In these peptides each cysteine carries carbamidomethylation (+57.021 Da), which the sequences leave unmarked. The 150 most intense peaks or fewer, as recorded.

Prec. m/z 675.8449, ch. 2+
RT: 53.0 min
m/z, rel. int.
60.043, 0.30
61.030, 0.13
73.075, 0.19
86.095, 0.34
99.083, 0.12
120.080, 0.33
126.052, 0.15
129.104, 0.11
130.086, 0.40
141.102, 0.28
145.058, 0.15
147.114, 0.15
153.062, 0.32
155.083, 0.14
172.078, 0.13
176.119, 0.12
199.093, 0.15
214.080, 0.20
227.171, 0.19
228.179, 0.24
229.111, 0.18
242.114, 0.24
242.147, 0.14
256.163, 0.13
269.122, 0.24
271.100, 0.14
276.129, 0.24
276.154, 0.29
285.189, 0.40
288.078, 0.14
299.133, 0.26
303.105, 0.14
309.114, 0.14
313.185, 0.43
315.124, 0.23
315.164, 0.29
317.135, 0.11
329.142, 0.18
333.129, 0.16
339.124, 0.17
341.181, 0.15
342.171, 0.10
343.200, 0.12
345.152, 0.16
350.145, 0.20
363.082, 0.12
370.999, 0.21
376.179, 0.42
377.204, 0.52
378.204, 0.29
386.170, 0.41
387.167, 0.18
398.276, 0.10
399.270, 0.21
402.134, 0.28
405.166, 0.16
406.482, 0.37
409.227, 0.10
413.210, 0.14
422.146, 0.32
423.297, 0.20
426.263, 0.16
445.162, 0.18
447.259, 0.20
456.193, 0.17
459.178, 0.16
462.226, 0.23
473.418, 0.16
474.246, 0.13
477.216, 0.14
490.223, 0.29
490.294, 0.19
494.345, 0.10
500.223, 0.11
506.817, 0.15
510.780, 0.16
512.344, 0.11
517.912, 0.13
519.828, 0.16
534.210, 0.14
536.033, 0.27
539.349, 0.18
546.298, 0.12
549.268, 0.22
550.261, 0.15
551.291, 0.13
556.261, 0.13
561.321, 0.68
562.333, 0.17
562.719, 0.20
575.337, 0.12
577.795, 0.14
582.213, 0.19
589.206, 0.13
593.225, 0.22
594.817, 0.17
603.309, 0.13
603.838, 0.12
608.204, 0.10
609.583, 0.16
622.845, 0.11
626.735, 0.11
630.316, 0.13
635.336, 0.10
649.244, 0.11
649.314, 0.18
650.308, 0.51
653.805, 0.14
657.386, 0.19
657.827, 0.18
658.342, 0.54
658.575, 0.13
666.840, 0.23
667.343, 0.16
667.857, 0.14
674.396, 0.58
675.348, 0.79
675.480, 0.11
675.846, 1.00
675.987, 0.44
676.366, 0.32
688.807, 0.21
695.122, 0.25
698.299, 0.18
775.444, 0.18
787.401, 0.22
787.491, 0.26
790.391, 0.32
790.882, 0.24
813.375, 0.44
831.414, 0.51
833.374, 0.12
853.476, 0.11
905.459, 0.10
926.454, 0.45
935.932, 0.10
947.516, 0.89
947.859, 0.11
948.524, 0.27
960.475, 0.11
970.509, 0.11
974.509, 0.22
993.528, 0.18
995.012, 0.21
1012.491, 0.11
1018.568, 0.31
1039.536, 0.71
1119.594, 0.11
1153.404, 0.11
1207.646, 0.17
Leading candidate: GSSTACIIALTEK - 0.90
Share of listed intensity explained: 21%
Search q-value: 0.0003
Order not shown by the fragments: G1-S2
Fragment ions:
mz,ion
86.095,immonium L/I
129.104,y1-H2O
130.086,y1-NH3
145.058,b2
147.114,y1
214.080,b3-H2O
276.154,y2
315.124,b4-H2O
377.204,y3
378.204,y3 isotope
386.170,b5-H2O
490.294,y4
561.321,y5
594.817,y11-H2O²⁺
657.386,y6-NH3
666.840,precursor-H2O²⁺
667.343,precursor-H2O²⁺ isotope
787.491,y7
790.391,b8
947.516,y8
948.524,y8 isotope
974.509,b10
1018.568,y9
1119.594,y10

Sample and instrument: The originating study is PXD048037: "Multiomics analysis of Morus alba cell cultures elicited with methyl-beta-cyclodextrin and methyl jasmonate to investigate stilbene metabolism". Source organism: Morus alba. Recorded for this sample: material: suspension culture cells; extract: total protein, phenol extraction, tryptic digest; treatment: control (unelicited); time: 72 h. Proteolytic enzyme: trypsin. Note that the data were acquired on 6550 iFunnel Q-TOF LC/MS with CID fragmentation.